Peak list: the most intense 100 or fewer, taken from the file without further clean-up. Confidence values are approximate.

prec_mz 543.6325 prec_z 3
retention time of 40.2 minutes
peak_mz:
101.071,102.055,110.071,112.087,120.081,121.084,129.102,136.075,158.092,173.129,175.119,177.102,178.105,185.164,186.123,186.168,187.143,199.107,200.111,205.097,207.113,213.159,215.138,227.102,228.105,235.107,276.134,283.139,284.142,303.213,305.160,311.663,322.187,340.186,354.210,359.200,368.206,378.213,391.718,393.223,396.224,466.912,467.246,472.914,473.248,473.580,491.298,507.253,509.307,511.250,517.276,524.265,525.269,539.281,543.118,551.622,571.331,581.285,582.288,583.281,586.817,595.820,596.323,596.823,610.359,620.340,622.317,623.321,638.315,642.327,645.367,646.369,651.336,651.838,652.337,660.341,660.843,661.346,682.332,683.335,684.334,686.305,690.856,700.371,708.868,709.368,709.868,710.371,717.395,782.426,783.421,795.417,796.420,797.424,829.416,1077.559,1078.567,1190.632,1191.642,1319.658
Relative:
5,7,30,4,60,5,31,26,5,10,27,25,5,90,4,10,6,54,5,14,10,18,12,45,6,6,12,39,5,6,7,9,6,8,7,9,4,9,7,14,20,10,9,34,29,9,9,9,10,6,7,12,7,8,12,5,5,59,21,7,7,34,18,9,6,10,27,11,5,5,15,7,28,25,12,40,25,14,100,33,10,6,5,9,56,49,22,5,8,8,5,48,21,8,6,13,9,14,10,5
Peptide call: VIPELN(-nh3)GKLTGMAFR 75%
Measured neutral mass: 1627.876 Da
Interpreted peaks: 682.332 y6+, 185.164 a2+, 120.081 imm. F, 581.285 y5+, 708.868 y13++, 199.107 internal PE-CO, 709.368 y13++ isotope, 795.417 y7+, 227.102 internal PE, 660.341 y12++, 283.139 internal N(-nh3)GK, 472.914 y13+++, 595.820 y11++, 683.335 y6+ isotope, 473.248 y13+++ isotope, 651.336 y12-H2O++, 622.317 internal PELN(-nh3)GK, 175.119 y1+, 651.838 y12-H2O++ isotope, 660.843 y12++ isotope, 709.868 y13++ 2nd isotope, 796.420 y7+ isotope, 582.288 y5+ isotope, 396.224 internal LN(-nh3)GK, 213.159 b2+, 596.323 y11++ isotope, 661.346 y12++ 2nd isotope, 1190.632 y11+, 393.223 y3+, 1077.559 y10+, 524.265 y4+, 652.337 y12-H2O++ 2nd isotope, 215.138 internal LT, 623.321 internal PELN(-nh3)GK isotope, 684.334 y6+ 2nd isotope, 186.168 a2+ isotope, 1191.642 y11+ isotope, 473.580 y13+++ 2nd isotope, 596.823 y11++ 2nd isotope, 1078.567 y10+ isotope, 797.424 y7+ 2nd isotope, 340.186 internal IPE, 539.281 y10++, 102.055 imm. E, 586.817 y11-H2O++, 305.160 y2-NH3+, 525.269 y4+ isotope, 322.187 y2+, 187.143 internal LT-CO, 228.105 internal PE isotope, 200.111 internal PE-CO isotope, 121.084 imm. F isotope, 710.371 y13++ 3rd isotope, 158.092 y1-NH3+, 284.142 internal N(-nh3)GK isotope, 186.123 internal GK, 112.087 imm. R-NH3

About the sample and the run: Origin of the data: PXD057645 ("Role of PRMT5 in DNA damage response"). Organism(s): Homo sapiens. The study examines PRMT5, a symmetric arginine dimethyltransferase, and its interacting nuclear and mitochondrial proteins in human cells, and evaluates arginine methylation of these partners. The digest was prepared with trypsin. MS instrument: Orbitrap Exploris 240 | fragmentation: HCD.